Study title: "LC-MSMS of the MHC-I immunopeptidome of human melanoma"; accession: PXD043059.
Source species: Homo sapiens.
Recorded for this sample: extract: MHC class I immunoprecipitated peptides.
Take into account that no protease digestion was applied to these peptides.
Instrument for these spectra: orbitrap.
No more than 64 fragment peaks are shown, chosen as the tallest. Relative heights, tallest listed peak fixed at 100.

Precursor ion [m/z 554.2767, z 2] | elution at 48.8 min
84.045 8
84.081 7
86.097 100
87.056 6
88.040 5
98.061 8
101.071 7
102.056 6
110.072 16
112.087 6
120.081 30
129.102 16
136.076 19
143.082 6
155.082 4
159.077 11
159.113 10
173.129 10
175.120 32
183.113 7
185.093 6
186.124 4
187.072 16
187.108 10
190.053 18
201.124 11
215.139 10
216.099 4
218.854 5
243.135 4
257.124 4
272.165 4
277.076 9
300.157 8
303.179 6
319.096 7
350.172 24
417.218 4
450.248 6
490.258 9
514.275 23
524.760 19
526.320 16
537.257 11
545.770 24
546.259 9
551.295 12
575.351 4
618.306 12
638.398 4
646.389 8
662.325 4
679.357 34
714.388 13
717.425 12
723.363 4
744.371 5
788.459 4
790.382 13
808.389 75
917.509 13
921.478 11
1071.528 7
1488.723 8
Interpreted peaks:
y(1)	175.120
y(2)	303.179
y(3)	450.248
y(4)	551.295
y(5)	679.357
y(6)	808.389
y(7)	921.478
b(2)	187.072
b(3)	300.157
y(5)-NH3	662.325
y(6)-H2O	790.382
a(1)	88.040
a(2)	159.077
a(3)	272.165
parent-NH3++	545.770
internal IE-CO	215.139
internal IE	243.135
imm(E-H2O)	84.045
imm(L/I)	86.097
imm(Q)	101.071
imm(E)	102.056
imm(R-NH3)	112.087
imm(F)	120.081
Interpretation: DAIEQTFQR
Posterior probability: 0.99
Molecular formula: C47H74N14O17
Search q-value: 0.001
Protein: Cell division cycle-associated protein 2 (CDCA2, Q69YH5)
Location: 875-883
Protein's organism: Homo sapiens
Observed mass: 1106.539 Da
Residues whose order the peaks leave open: D1-A2